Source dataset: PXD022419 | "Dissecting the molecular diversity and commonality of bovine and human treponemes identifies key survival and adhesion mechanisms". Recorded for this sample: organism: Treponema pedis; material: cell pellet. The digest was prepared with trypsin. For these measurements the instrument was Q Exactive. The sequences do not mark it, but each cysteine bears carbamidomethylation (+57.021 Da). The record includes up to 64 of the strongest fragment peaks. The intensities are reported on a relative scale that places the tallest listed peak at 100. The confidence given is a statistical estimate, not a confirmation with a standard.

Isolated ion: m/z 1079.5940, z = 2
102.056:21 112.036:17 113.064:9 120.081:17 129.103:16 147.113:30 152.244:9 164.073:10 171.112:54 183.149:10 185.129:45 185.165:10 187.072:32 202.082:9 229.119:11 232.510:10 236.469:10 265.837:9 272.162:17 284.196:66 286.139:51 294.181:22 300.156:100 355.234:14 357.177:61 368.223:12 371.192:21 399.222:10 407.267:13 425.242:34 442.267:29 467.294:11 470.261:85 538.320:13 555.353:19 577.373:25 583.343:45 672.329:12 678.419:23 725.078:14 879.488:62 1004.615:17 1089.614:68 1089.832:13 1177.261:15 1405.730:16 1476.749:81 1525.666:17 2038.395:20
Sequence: LGEVALVADNSPISNTGILFK [0.99]
Molecular formula: C97H160N24O31 | Error: +2.5 ppm | Share of listed intensity explained: 78% | Backbone bonds with an ion: 14 of 20 | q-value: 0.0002
What each peak is:
102.056 21 imm. E
112.036 17 ?
113.064 9 ?
120.081 17 imm. F
129.103 16 y1-H2O
147.113 30 y1
152.244 9 ?
164.073 10 ?
171.112 54 b2
183.149 10 ?
185.129 45 internal-AL
185.165 10 ?
187.072 32 internal-GE
202.082 9 internal-NS
229.119 11 internal-EV
232.510 10 ?
236.469 10 ?
265.837 9 ?
272.162 17 a3
284.196 66 internal-VAL
286.139 51 internal-GEV
294.181 22 y2
300.156 100 b3
355.234 14 internal-ALVA
357.177 61 internal-GEVA
368.223 12 ?
371.192 21 ?
399.222 10 b4
407.267 13 y3
425.242 34 ?
442.267 29 a5
467.294 11 ?
470.261 85 b5
538.320 13 ?
555.353 19 a6
577.373 25 y5
583.343 45 b6
672.329 12 ?
678.419 23 y6
725.078 14 ?
879.488 62 y8
1004.615 17 ?
1089.614 68 y10
1089.832 13 ?
1177.261 15 ?
1405.730 16 y13
1476.749 81 y14
1525.666 17 ?
2038.395 20 ?